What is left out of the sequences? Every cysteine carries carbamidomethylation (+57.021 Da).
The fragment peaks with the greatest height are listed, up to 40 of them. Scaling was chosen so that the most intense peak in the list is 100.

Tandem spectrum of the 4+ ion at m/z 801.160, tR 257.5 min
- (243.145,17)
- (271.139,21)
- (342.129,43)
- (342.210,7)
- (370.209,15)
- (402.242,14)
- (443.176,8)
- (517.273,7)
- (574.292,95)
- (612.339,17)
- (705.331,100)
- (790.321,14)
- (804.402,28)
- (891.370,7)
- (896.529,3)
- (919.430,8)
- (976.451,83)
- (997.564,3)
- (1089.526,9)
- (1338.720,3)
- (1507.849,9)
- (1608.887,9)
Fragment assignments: 402.242 [y3], 517.273 [y4], 574.292 [y5], 705.331 [y6], 804.402 [y7], 919.430 [y8], 976.451 [y9], 1089.526 [y10], 271.139 [b4], 370.209 [b5], 612.339 [b7], 1507.849 [b15], 1608.887 [b16], 243.145 [a4], 342.210 [a5], 342.129 [internal PED], 443.176 [internal TPED]
Assignment: GGGVVLEPIMKVEVVTPEDYLGDVMGDLNR
P(correct): 90%
Modifications: none; Calculated mass: 3200.6097 Da; Share of listed intensity explained: 94%; Bond coverage: 13 of 29; Protein: Elongation factor G 1 (fusA, Q88QN8); Position in protein: 620-649; Measured neutral mass: 3200.611 Da; Order taken from the database: G1-V4, L6-E7, P8-V15, P17-Y20, L28-R30

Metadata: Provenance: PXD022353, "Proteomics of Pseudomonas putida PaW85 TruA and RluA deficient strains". This one is from Pseudomonas putida KT2440. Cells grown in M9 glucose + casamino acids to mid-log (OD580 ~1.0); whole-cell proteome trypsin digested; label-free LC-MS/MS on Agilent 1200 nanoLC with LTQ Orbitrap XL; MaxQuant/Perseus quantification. The sample: strain: PaW85 (KT2440 isogenic); material: whole cells; genotype: truA deletion; medium: M9 glucose + casamino acids; time: mid-log phase. Proteins were subjected to digestion with trypsin. MS instrument: LTQ Orbitrap XL.